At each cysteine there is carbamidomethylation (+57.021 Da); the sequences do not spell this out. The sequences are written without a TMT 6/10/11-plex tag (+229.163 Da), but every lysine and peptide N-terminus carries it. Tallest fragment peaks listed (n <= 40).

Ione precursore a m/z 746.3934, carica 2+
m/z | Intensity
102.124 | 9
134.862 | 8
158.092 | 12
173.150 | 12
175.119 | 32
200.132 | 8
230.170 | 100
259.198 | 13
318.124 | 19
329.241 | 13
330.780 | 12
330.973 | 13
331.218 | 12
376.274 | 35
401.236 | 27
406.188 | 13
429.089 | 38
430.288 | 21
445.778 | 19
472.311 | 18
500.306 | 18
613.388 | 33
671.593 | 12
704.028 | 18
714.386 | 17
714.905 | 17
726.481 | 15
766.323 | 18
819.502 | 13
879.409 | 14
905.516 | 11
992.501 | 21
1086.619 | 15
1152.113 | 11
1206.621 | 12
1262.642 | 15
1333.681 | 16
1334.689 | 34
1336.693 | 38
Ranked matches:
1. GNVLLSSGEACR - 99%
Calculated mass: 1490.7714 Da; Mass error: +0.6 ppm; Explained intensity: 47%; Bond coverage: 6 of 11; Measured neutral mass: 1490.772 Da; Residues the ladder does not order: G1-N2, S6-E9, A10-C11
Explained peaks:
- 175.119: y1
- 406.188: y3
- 766.323: y7
- 879.409: y8
- 992.501: y9
- 401.236: b2
- 500.306: b3
- 613.388: b4
- 726.481: b5
- 1086.619: b9
- 158.092: y1-NH3
- 318.124: y2-NH3
- 259.198: a1
- 472.311: a3
- 230.170: cleaved tag

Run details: The sample originates from Rattus norvegicus. Recorded for this sample: strain: INS-1E; material: cell lysate; medium: Krebs-Ringer bicarbonate HEPES buffer; multiplexed conditions: high glucose 16.7 mM and low glucose 2.5 mM at 5, 30 and 60 min. Enzyme: trypsin. Spectra from LTQ Orbitrap Elite.